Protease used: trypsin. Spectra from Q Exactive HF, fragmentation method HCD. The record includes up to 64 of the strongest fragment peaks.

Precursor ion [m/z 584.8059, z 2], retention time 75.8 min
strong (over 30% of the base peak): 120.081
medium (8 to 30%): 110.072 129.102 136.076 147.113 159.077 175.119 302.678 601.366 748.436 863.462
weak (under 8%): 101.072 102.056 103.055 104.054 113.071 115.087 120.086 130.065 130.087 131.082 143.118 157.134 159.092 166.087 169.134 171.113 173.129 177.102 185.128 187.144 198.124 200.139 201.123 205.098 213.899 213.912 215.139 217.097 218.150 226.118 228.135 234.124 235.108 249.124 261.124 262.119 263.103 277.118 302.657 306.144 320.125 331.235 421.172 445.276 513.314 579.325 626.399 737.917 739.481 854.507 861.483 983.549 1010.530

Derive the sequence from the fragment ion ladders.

Converting the precursor at m/z 584.8059 (2+) to neutral mass gives 1167.597 Da.

y-ion ladder, read starting at the C-terminus, from H2O plus a proton (19.018):
y1 147.113: +128.095 = K
y2 218.150: +71.037 = A
y3 331.235: +113.085 = L/I
y4 445.276: +114.041 = N
y? 601.366: +156.090 = possibly R, or G + V (order not shown)
y? 748.436: +147.070 = F
y? 863.462: +115.026 = D
y? 1010.530: +147.068 = F
Delta mass, final y ion to intact peptide (MH+): 158.07 = possibly A + S, or G + T (order not shown)

b series, N-terminal end first, starting from the mass of a proton (1.007):
b2 159.077: +158.070 = possibly A + S, or G + T (order not shown)
b3 306.144: +147.067 = F
b4 421.172: +115.028 = D

Sequence with mass gaps: <158.070>FDF<156.090>NLAK. Each L may be isoleucine.

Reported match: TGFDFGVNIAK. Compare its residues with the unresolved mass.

- TG: calculated 158.069, observed 158.070
- GV: calculated 156.090, observed 156.090
The peptide's calculated mass is 1167.592 Da.

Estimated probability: 0.99
Peak labels:
- imm. F, 120.081
- y1, 147.113
- b2, 159.077
- y1-18, 129.102
- y8, 863.462
- y6, 601.366
- y7, 748.436
- y1-17, 130.087
- a2, 131.082
- y4, 445.276
- y2, 218.150
- internal IA-28, 157.134
- internal FD, 263.103
- y2-17, 201.123
- internal FD-28, 235.108
- internal GF-28, 177.102
- internal NI, 228.135
- internal IA, 185.128
- b3, 306.144
- y3, 331.235
- y2-18, 200.139
- internal GF, 205.098
- b4, 421.172
- internal GFD, 320.125
- y9, 1010.530